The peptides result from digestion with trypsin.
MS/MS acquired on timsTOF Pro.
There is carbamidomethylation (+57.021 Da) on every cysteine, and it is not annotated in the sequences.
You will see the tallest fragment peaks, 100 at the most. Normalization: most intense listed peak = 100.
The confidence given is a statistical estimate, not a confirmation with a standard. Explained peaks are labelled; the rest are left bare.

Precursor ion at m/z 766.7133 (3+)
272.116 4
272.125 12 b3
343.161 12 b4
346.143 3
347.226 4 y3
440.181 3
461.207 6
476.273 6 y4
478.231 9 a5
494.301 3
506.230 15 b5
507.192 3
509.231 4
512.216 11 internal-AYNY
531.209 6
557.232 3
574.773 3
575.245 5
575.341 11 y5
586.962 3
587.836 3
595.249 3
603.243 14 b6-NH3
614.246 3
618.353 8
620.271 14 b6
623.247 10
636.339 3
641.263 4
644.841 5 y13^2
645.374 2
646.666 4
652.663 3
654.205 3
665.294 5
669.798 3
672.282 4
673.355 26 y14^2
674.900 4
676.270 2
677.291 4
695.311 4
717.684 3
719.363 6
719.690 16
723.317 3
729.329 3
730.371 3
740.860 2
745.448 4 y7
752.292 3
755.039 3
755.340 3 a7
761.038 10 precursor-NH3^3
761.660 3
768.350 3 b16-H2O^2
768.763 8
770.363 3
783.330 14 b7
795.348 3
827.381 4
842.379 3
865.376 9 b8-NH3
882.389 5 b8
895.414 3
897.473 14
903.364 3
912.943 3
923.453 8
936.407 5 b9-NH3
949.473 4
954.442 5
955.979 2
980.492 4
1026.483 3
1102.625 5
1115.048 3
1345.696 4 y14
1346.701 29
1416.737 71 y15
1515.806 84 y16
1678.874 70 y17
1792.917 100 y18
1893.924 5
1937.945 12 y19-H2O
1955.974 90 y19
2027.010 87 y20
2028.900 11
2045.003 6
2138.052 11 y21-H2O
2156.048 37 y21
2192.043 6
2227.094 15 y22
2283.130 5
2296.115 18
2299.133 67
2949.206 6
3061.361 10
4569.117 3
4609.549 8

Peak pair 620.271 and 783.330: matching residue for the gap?
Gap: 163.059 | Match: tyrosine (Y) | Residue mass: 163.063

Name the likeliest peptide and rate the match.
* AAEAYNYVAGGDGEGKGLVETVK [almost certain, 99%]